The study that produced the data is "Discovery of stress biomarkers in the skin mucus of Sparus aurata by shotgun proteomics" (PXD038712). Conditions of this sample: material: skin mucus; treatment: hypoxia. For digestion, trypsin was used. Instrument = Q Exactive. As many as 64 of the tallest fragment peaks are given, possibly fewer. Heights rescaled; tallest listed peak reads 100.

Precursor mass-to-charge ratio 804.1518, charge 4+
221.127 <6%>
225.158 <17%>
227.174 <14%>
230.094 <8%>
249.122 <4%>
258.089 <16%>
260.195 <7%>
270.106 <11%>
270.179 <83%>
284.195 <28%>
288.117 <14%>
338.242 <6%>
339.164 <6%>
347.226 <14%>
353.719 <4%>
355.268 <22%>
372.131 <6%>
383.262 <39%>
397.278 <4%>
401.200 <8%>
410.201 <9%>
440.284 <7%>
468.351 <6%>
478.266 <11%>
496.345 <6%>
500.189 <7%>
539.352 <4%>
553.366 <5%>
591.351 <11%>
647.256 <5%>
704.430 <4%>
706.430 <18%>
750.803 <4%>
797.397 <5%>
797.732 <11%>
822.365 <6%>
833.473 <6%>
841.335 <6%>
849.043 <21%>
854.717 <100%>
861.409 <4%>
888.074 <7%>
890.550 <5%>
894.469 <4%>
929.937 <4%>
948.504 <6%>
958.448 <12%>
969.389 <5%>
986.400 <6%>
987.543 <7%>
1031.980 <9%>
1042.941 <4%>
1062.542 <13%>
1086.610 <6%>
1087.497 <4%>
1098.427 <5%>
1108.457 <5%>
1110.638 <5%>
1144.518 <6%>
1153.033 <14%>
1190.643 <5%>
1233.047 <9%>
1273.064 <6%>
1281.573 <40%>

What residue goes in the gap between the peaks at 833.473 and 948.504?
A difference of 115.031 is observed; it matches aspartate (D), residue mass 115.027.

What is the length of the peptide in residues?
The peptide has 28 residues.

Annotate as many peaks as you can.
854.72: y21^3+, 270.18: b3, 1281.57: y21^2+, 383.26: b4, 284.20: internal ILG, 355.27: a4, 258.09: internal PC(+57.02), 347.23: y3, 1153.03: y19^2+, 227.17: internal IL, 1062.54: y9, 958.45: y16^2+, 478.27: y4, 591.35: y5, 1031.98: y17^2+, 1233.05: y20^2+, 230.09: internal PC(+57.02)-CO, 260.20: y2, 500.19: internal PC(+57.02)NQ, 468.35: a5, 833.47: y7, 496.35: b5, 1273.06: y21-NH3^2+, 372.13: internal PC(+57.02)N, 822.37: y20^3+, 948.50: y8, 1144.52: y19-NH3^2+, 1190.64: y10, 553.37: b6, 647.26: internal PC(+57.02)NQF, 861.41: y14^2+, 1087.50: y18-NH3^2+, 929.94: y15^2+, 704.43: y6

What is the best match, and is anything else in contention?
GLVILGVPC(+57.02)NQFGHQENC(+57.02)KNDEILMSLK 0.99